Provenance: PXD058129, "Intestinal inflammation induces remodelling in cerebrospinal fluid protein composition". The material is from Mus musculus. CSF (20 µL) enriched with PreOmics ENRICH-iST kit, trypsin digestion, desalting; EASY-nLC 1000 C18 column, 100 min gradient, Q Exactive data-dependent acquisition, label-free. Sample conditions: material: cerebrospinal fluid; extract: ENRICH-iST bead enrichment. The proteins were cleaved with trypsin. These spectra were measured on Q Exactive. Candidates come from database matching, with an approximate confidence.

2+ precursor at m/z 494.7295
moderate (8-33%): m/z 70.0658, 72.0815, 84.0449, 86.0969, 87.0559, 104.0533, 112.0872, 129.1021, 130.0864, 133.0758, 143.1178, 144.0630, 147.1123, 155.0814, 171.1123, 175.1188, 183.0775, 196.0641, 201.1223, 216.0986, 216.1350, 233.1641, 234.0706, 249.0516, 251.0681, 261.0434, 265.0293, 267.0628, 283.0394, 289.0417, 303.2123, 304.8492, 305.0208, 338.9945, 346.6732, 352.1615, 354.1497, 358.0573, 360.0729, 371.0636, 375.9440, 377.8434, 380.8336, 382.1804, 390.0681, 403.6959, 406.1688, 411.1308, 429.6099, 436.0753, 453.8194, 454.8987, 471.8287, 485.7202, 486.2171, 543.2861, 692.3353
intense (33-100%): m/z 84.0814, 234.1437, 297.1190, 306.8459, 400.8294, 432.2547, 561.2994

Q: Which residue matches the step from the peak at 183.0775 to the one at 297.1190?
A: That is a gap of 114.0415, so it matches asparagine (N) (residue mass 114.0429).

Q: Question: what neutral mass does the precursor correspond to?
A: 987.444 Da, the result of (m/z minus 1.00728) times 2.

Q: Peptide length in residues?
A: Its length is 8 residues.

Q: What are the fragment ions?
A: y1 at 147.11; y2 at 303.21; y3 at 432.25; y4 at 561.30; y5 at 692.34; y5²⁺ at 346.67; y6²⁺ at 403.70; b2 at 183.08; b3 at 297.12; y1-H2O at 129.10; y1-NH3 at 130.09; y4-H2O at 543.29; b4-NH3 at 411.13; a1 at 84.04; a2 at 155.08; prec-H2O²⁺ at 485.72; prec-NH3²⁺ at 486.22; imm K-NH3 at 84.08; imm N at 87.06; imm M at 104.05; imm R-NH3 at 112.09

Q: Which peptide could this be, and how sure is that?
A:
1) [Gln->pyro-Glu]-QANMEERK (confidence 99%)

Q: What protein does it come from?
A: Gelsolin (Gsn, P13020), residues 347 to 354.

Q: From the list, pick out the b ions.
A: b2 and b3.

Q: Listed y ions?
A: y1, y2, y3, y4, y5 and y6.